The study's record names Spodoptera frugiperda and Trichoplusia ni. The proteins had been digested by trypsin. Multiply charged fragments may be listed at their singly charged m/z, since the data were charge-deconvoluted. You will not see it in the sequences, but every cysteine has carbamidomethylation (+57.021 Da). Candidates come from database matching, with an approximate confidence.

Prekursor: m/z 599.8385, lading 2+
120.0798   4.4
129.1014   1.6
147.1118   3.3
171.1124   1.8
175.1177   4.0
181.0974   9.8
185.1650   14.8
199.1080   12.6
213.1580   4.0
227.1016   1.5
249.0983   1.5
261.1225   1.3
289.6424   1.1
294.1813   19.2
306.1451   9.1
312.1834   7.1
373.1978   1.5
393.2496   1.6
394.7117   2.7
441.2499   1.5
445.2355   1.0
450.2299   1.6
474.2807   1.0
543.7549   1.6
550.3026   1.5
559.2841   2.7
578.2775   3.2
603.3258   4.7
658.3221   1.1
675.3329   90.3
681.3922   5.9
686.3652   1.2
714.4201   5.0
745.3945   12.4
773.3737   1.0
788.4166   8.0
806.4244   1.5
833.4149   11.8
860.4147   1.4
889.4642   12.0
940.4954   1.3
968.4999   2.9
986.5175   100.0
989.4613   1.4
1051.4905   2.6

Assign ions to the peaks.
y(1) 175.1177 | y(4) 578.2775 | y(5) 675.3329 | y(6) 788.4166 | y(6) 2+ 394.7117 | y(7) 889.4642 | y(7) 2+ 445.2355 | y(8) 986.5175 | y(9) 2+ 550.3026 | b(2) 213.1580 | y(8)-H2O 968.4999 | b(4)-H2O 393.2496 | a(2) 185.1650 | internal PT-CO 171.1124 | internal PT-H2O 181.0974 | internal PT 199.1080

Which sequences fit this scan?
VLPTIPHEHR, 99%

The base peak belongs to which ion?
The ion at m/z 986.5175 is y(8), corresponding to the last 8 residues (PTIPHEHR), charge 1+.

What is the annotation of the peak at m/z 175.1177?
The peak at m/z 175.1177 comes from y(1), that is, the last residue (R), charge 1+.

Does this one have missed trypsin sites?
None were missed.

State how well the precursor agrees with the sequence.
+0.5 ppm, based on a calculated m/z of 599.8382.